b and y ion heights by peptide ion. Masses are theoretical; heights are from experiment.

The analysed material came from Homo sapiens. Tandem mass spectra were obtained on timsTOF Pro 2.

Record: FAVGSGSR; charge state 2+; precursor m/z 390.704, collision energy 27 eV
562.29  1.000 (y6)
463.23  0.402 (y5)
633.33  0.300 (y7)
406.20  0.157 (y4)
219.11  0.118 (b2)

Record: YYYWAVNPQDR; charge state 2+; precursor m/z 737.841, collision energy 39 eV
1148.55  1.000 (y9)
799.41  0.550 (y7)
629.30  0.464 (y5)
515.26  0.444 (y4)
985.48  0.358 (y8)
747.31  0.305 (b5)
728.37  0.298 (y6)
490.20  0.292 (b3)

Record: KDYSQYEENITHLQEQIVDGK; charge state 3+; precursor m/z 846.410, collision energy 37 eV
1205.06  1.000 (y20^2)
319.16  0.962 (y3)
958.47  0.935 (y16^2)
418.23  0.837 (y4)
1003.96  0.799 (b16^2)
1029.56  0.783 (y9)
531.31  0.772 (y5)
1167.55  0.772 (b19^2)
1060.50  0.761 (b17^2)
622.28  0.663 (b5)
811.38  0.641 (b13^2)
244.13  0.609 (b2)
1380.75  0.592 (y12)
754.84  0.587 (b12^2)
812.42  0.554 (y14^2)
1110.03  0.554 (b18^2)
747.90  0.522 (y13^2)
785.35  0.478 (b6)
659.37  0.462 (y6)
939.93  0.446 (b15^2)
494.22  0.429 (b4)
1267.66  0.413 (y11)
1196.06  0.380 (b20^2)
407.19  0.375 (b3)
1066.02  0.370 (y18^2)
788.41  0.364 (y7)
1147.55  0.332 (y19^2)
1166.62  0.315 (y10)
1371.61  0.288 (b11)
916.47  0.272 (y8)
1157.47  0.250 (b9)
914.39  0.185 (b7)
1043.43  0.109 (b8)
204.13  0.049 (y2)

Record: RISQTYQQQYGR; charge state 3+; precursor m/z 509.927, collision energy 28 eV
651.32  1.000 (y5)
586.33  0.919 (b5)
779.38  0.712 (y6)
749.39  0.710 (b6)
523.26  0.410 (y4)
395.20  0.330 (y3)
877.45  0.324 (b7)
270.19  0.273 (b2)
471.73  0.234 (y7^2)
503.26  0.227 (b8^2)
567.29  0.214 (b9^2)
439.23  0.207 (b7^2)
232.14  0.205 (y2)
375.20  0.198 (b6^2)
357.22  0.141 (b3)
648.82  0.141 (b10^2)
942.44  0.132 (y7)
1005.51  0.117 (b8)
485.28  0.075 (b4)
522.25  0.035 (y8^2)
1043.49  0.020 (y8)

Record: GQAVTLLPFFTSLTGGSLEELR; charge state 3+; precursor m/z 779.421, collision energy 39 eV
860.45  1.000 (y8)
961.49  0.762 (y9)
1161.61  0.551 (y11)
417.25  0.511 (y3)
803.43  0.393 (y7)
827.43  0.362 (y15^2)
991.04  0.341 (y18^2)
288.20  0.303 (y2)
1262.66  0.300 (y12)
257.12  0.291 (b3)
570.32  0.288 (b6)
1074.60  0.269 (b10)
780.46  0.266 (b8)
778.90  0.248 (y14^2)
1074.58  0.245 (y10)
537.79  0.241 (y10^2)
683.41  0.226 (b7)
746.40  0.226 (y6)
659.37  0.201 (y5)
356.19  0.192 (b4)
481.25  0.192 (y9^2)
546.29  0.192 (y4)
402.22  0.173 (y7^2)
1653.85  0.170 (y15)
883.97  0.167 (y16^2)
927.53  0.161 (b9)
457.24  0.155 (b5)
1262.68  0.146 (b12)
1409.73  0.065 (y13)

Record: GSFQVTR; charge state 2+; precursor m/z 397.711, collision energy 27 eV
375.24  1.000 (y3)
503.29  0.947 (y4)
276.17  0.576 (y2)
519.26  0.556 (b5)
650.36  0.457 (y5)

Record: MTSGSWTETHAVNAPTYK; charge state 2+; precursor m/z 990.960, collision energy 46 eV
880.35  1.000 (b8)
863.46  0.852 (y8)
751.31  0.811 (b7)
579.31  0.757 (y5)
1000.52  0.703 (y9)
1189.49  0.635 (b11)
508.28  0.622 (y4)

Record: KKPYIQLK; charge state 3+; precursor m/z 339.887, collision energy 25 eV
501.34  1.000 (y4)
388.26  0.966 (y3)
664.40  0.773 (y5)
630.40  0.443 (b5)
517.31  0.398 (b4)
761.46  0.284 (y6)